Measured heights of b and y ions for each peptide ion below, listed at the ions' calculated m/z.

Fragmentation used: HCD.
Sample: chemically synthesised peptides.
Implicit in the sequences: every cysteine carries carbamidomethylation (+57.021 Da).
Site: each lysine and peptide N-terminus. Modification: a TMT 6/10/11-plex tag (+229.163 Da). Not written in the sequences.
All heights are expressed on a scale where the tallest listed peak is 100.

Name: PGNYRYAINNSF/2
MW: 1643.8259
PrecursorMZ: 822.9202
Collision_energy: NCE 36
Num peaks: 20
166.086 24 y1
253.118 37 y2
367.161 6 y3
384.244 16 b2
490.761 22 b6(2+)
498.287 44 b3
526.280 40 b7(2+)
582.822 20 b8(2+)
639.843 91 b9(2+)
661.351 34 b4
696.865 100 b10(2+)
740.381 47 b11(2+)
817.452 8 b5
980.515 5 b6
984.490 6 y8
1051.552 12 b7
1164.636 16 b8
1261.596 23 y10
1278.679 16 b9
1318.617 20 y11

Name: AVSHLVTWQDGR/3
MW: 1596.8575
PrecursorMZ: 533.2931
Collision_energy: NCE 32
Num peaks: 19
175.119 8 y1
232.140 42 y2
301.207 3 b1
312.687 100 b4(2+)
347.167 12 y3
369.229 50 b5(2+)
400.276 8 b2
418.763 12 b6(2+)
469.287 13 b7(2+)
475.226 13 y4
487.308 33 b3
624.367 45 b4
626.356 4 b9(2+)
661.305 16 y5
737.451 5 b5
762.353 56 y6
836.519 4 b6
861.421 36 y7
974.505 9 y8

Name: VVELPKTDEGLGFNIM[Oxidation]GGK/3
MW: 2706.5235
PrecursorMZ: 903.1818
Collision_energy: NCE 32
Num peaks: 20
329.239 45 b1
428.307 18 b2
433.297 9 y2
490.319 36 y3
557.350 36 b3
562.876 18 b6(2+)
613.400 9 b7(2+)
637.354 18 y4
670.434 45 b4
670.913 100 b8(2+)
735.434 36 b9(2+)
763.945 18 b10(2+)
820.487 36 b11(2+)
848.998 27 b12(2+)
864.481 9 y6
922.532 27 b13(2+)
979.554 36 b14(2+)
1019.556 18 y15(2+)
1036.096 18 b15(2+)
1190.153 9 y18(2+)

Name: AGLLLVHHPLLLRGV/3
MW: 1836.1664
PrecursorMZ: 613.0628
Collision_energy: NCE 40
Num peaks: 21
118.086 1 y1
301.207 5 b1
331.209 4 y3
358.229 4 b2
384.261 3 y7(2+)
444.293 7 y4
452.790 3 y8(2+)
467.308 4 b7(2+)
471.313 27 b3
535.837 2 b8(2+)
557.377 9 y5
584.397 58 b4
670.461 11 y6
697.481 78 b5
767.514 100 y7
796.549 57 b6
904.573 15 y8
933.608 8 b7
1041.632 6 y9
1070.667 2 b8
1140.700 2 y10

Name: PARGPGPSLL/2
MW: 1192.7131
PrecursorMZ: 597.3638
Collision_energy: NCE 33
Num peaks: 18
132.102 5 y1
245.186 15 y2
354.721 2 b5(2+)
383.232 16 b6(2+)
398.260 6 b2
429.271 11 y4
431.758 9 b7(2+)
475.274 51 b8(2+)
486.292 2 y5
531.817 100 b9(2+)
554.361 16 b3
583.345 18 y6
611.383 9 b4
640.366 13 y7
765.457 5 b6
796.468 4 y8
867.505 5 y9
949.542 5 b8